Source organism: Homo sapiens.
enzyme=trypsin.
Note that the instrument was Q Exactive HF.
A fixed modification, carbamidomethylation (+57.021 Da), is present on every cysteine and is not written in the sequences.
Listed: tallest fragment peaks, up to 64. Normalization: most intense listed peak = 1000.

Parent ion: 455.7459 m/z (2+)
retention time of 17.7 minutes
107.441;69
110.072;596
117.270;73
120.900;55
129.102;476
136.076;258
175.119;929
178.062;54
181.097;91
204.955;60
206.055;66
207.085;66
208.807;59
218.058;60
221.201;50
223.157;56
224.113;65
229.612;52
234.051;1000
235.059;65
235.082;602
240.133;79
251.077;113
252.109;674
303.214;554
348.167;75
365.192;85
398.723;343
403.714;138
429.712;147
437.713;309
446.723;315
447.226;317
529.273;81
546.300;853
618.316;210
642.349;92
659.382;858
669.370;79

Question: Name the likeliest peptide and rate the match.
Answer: NHLNEKR [confident, 99%]

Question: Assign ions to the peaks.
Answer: {"imm H": 110.072, "y1": 175.119, "a2": 224.113, "b2-17": 235.082, "b2": 252.109, "y2": 303.214, "b3-17": 348.167, "b3": 365.192, "y6^2": 398.723, "y4-17": 529.273, "y4": 546.300, "y5": 659.382}

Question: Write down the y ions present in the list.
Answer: y1, y2, y4, y5 and y6.

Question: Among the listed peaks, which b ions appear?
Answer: b2 and b3.

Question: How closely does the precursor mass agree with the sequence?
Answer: We calculate m/z 455.7463, so the error is -0.9 ppm.